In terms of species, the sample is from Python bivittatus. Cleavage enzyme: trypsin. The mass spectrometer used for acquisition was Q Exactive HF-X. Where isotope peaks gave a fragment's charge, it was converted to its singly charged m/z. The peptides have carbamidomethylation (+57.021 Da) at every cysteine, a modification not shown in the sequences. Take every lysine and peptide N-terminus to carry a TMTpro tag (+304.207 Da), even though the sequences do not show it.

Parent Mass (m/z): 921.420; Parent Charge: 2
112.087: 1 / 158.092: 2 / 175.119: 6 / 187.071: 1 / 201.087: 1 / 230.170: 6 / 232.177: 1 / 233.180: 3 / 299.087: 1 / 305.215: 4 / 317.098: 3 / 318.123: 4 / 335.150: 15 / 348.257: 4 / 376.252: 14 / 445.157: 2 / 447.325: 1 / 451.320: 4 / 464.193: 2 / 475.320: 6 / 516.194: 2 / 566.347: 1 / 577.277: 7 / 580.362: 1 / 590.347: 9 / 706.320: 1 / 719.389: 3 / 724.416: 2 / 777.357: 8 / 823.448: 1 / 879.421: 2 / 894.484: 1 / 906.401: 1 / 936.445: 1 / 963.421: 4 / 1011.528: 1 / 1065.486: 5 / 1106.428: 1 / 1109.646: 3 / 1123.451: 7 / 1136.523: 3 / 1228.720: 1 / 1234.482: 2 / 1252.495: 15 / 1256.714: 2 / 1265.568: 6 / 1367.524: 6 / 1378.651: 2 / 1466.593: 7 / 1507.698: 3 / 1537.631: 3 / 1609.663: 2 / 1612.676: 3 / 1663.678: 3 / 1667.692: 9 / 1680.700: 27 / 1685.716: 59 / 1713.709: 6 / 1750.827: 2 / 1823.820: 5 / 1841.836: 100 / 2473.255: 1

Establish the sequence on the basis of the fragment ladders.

A precursor at m/z 921.420 with charge 2+ means a neutral mass of 1840.825 Da.

y-ion ladder, read starting at the C-terminus, from H2O plus a proton (19.018):
y1 175.119: +156.101 = R
y2 335.150: +160.031 = C(+57.02)
y3 464.193: +129.043 = E
y4 577.277: +113.084 = L/I
y5 706.320: +129.043 = E
y6 777.357: +71.037 = A
y7 906.401: +129.044 = E
y8 963.421: +57.020 = G
y9 1123.451: +160.030 = C(+57.02)
y10 1252.495: +129.044 = E
y11 1367.524: +115.029 = tentatively D
y12 1466.593: +99.069 = V
Step from the final y ion to the whole peptide (MH+): 375.24 = A with the terminal +304.21

b ladder (N-terminus first), start = proton (1.007):
b1 376.252: +375.245 = A with the terminal +304.21
b2 475.320: +99.068 = V
b3 590.347: +115.027 = tentatively D
b4 719.389: +129.042 = E
b5 879.421: +160.032 = C(+57.02)
b6 936.445: +57.024 = G
b7 1065.486: +129.041 = E
b8 1136.523: +71.037 = A
b9 1265.568: +129.045 = E
b10 1378.651: +113.083 = L/I
b11 1507.698: +129.047 = E
Remainder from the last b ion to MH+ minus water: 316.12 = perhaps C(+57.02) + R (order unknown)

Putting the steps together: AV[115.027]ECGEAELECR. This is not a full sequence. Read L as L or I.

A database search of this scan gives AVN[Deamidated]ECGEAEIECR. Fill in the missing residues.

Gap 115.027 -> N[Deamidated] (115.027)
The peptide's calculated mass is 1840.826 Da.

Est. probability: 99%
Ions assigned: {"R-NH3 immonium": 112.087, "y(1)-NH3+": 158.092, "y(1)+": 175.119, "whole tag": 305.215, "y(2)-NH3+": 318.123, "y(2)+": 335.150, "a(1)+": 348.257, "b(1)+": 376.252, "a(2)+": 447.325, "y(3)+": 464.193, "b(2)+": 475.320, "y(4)+": 577.277, "b(3)+": 590.347, "y(5)+": 706.320, "b(4)+": 719.389, "y(6)+": 777.357, "b(5)+": 879.421, "y(7)+": 906.401, "b(6)+": 936.445, "y(8)+": 963.421, "b(7)+": 1065.486, "y(9)-NH3+": 1106.428, "y(9)+": 1123.451, "b(8)+": 1136.523, "y(10)-H2O+": 1234.482, "y(10)+": 1252.495, "b(9)+": 1265.568, "y(11)+": 1367.524, "b(10)+": 1378.651, "y(12)+": 1466.593, "b(11)+": 1507.698, "precursor+": 1841.836}